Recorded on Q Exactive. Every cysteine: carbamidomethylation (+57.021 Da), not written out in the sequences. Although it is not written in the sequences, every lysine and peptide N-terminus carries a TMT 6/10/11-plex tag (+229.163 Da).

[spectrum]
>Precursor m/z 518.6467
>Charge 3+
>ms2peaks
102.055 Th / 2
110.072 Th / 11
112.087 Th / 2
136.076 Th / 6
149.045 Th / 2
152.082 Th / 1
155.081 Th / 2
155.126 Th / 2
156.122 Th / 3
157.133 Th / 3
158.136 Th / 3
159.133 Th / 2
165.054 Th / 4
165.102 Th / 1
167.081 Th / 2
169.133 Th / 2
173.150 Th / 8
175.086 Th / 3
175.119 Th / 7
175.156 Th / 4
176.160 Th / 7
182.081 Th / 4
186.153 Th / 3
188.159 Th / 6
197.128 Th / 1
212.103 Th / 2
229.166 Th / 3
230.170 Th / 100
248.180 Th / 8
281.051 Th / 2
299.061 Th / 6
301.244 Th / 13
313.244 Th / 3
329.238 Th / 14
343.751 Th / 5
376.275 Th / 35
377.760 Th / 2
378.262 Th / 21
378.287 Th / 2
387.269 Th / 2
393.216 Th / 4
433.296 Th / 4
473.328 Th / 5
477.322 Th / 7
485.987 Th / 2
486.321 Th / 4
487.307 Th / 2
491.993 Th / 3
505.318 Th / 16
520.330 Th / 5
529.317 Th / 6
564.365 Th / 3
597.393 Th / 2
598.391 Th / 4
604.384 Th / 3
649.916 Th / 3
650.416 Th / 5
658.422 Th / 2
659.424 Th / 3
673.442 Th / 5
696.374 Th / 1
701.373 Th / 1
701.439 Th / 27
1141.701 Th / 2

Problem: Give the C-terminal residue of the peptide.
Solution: Lysine (K)

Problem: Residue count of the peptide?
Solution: Number of residues: 7.

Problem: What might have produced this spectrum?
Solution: VKS[Phospho]PVEK (99%)

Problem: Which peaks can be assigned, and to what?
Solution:
ion	m/z
y1	376.28
y2	505.32
y3	604.38
y4	701.44
b1	329.24
b2(2+)	343.75
y2-18	487.31
y6-98(2+)	564.37
b3-98(2+)	378.26
a1	301.24
p-98(3+)	485.99
immonium E	102.06
cleaved tag	230.17